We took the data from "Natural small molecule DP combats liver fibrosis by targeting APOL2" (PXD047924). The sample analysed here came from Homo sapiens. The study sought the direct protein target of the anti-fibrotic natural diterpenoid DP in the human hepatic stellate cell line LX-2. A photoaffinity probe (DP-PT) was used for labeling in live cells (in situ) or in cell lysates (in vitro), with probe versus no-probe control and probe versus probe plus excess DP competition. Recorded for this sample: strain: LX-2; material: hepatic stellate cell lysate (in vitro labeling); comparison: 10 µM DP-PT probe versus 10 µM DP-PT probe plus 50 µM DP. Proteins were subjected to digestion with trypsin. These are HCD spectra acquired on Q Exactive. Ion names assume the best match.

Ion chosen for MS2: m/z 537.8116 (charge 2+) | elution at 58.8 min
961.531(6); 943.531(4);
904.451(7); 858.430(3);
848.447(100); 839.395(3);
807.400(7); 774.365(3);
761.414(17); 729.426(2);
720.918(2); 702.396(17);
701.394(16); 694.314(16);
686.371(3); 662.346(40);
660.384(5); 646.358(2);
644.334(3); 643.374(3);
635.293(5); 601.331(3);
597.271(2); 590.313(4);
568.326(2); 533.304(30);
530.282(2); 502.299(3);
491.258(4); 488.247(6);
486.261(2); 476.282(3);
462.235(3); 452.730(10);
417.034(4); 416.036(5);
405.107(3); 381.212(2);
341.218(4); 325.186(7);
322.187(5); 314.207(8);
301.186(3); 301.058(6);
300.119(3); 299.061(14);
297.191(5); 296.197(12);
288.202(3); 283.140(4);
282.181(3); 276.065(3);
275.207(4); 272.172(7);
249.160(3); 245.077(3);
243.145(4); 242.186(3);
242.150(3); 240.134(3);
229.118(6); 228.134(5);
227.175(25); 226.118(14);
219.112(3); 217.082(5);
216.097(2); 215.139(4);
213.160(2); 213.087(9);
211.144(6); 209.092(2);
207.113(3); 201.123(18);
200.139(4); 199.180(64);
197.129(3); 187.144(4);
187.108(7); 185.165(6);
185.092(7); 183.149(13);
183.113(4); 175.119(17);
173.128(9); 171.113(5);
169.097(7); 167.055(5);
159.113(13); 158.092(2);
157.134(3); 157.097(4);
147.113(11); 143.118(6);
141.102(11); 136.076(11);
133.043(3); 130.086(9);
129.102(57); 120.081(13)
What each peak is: 175.119 [y1]; 288.202 [y2]; 476.282 [y4]; 533.304 [y5]; 662.346 [y6]; 761.414 [y7]; 381.212 [y7^2]; 848.447 [y8]; 961.531 [y9]; 227.175 [b2]; 314.207 [b3]; 686.371 [b7]; 158.092 [y1-NH3]; 644.334 [y6-H2O]; 296.197 [b3-H2O]; 199.180 [a2]
What it could be:
- LLSVEGSTLR (prob. 99%)
Modifications: none; Molecular formula: C46H83N13O16; Calculated mass: 1073.6081 Da; Backbone bonds with an ion: 9 of 9; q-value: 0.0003; Neutral mass: 1073.609 Da